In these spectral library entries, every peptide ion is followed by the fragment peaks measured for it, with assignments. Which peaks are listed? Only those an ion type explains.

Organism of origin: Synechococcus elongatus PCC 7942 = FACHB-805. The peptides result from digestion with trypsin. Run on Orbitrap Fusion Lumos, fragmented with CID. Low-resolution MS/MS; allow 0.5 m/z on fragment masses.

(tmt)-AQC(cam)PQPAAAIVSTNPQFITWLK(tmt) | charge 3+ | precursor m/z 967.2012
376.33 ... 41 <y1>
489.39 ... 52 <y2>
490.48 ... 9 <y2 iso1>
491.74 ... 11 <b7^2+>
527.37 ... 44 <b8^2+>
562.90 ... 87 <b9^2+>
589.34 ... 12 <b3>
619.52 ... 94 <b10^2+>
631.54 ... 24 <y8^2+>
669.05 ... 95 <b11^2+>
675.54 ... 28 <y3>
676.49 ... 8 <y3 iso1>
703.69 ... 8 <b12-H2O^2+>
712.38 ... 12 <b12^2+>
754.11 ... 13 <b13-H2O^2+>
776.52 ... 31 <y4>
777.58 ... 14 <y4 iso1>
814.41 ... 32 <b5>
815.45 ... 12 <b5 iso1>
819.85 ... 8 <b14^2+>
924.15 ... 18 <y14^2+>
1006.29 ... 35 <b17^2+>
1036.57 ... 17 <y6 or b8-NH3>
1053.62 ... 15 <b8 or b18-H2O^2+>
1062.91 ... 23 <b18^2+>
1113.05 ... 8 <b19^2+>
1124.55 ... 21 <b9>
1125.65 ... 10 <b9 iso1>
1197.42 ... 55 <b20-H2O^2+>
1206.46 ... 9 <b20^2+>
1237.70 ... 23 <b10>
1238.80 ... 12 <b10 iso1>
1261.81 ... 93 <y8>
1262.87 ... 100 <b21^2+>
1336.70 ... 26 <b11>
1337.83 ... 16 <b11 iso1>
1375.88 ... 23 <y9>
1376.79 ... 15 <y9 iso1>
1524.89 ... 8 <b13>
1638.82 ... 11 <b14>
1639.86 ... 13 <b14 iso1>
How sure: 99%

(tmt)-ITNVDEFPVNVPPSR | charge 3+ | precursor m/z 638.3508
433.42 ... 20 <y8^2+>
456.31 ... 49 <y4>
457.29 ... 10 <y4 iso1>
506.93 ... 4 <y9^2+>
555.40 ... 3 <y5>
629.18 ... 17 <y11^2+>
657.36 ... 3 <b4>
669.39 ... 6 <y6>
670.42 ... 2 <y6 iso1>
680.04 ... 6 <b10^2+>
729.62 ... 100 <b11^2+>
865.53 ... 11 <y8>
866.54 ... 5 <y8 iso1>
901.64 ... 11 <b6>
902.55 ... 3 <b6 iso1>
1048.58 ... 13 <b7>
1049.60 ... 6 <b7 iso1>
How sure: 99%

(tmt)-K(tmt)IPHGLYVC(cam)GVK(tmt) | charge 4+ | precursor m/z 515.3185
376.29 ... 89 <y1>
377.34 ... 17 <y1 iso1>
456.40 ... 48 <b8^3+>
458.30 ... 10 <y2-NH3>
475.43 ... 11 <y2>
496.41 ... 8 <b5^2+>
532.46 ... 58 <y3>
533.34 ... 8 <y3 iso1>
552.62 ... 40 <b6^2+>
634.42 ... 32 <b7^2+>
684.02 ... 100 <b8^2+>
692.39 ... 32 <y4>
764.23 ... 13 <b9^2+>
792.38 ... 29 <b10^2+>
How sure: 99%

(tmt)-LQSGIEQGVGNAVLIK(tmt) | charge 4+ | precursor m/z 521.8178
376.37 ... 100 <y1>
377.36 ... 17 <y1 iso1>
471.45 ... 15 <b2 or y2-H2O>
472.46 ... 25 <y7^2+ or y2-NH3>
489.49 ... 84 <y2>
550.68 ... 39 <y9^2+>
602.62 ... 59 <y3>
603.65 ... 13 <y3 iso1>
614.40 ... 20 <y10^2+>
615.37 ... 23 <b4>
679.23 ... 10 <y11^2+>
692.52 ... 76 <b12^2+>
701.65 ... 19 <y4>
728.52 ... 33 <b5>
742.22 ... 58 <b13^2+>
798.65 ... 41 <b14^2+>
857.62 ... 9 <b6>
How sure: 99%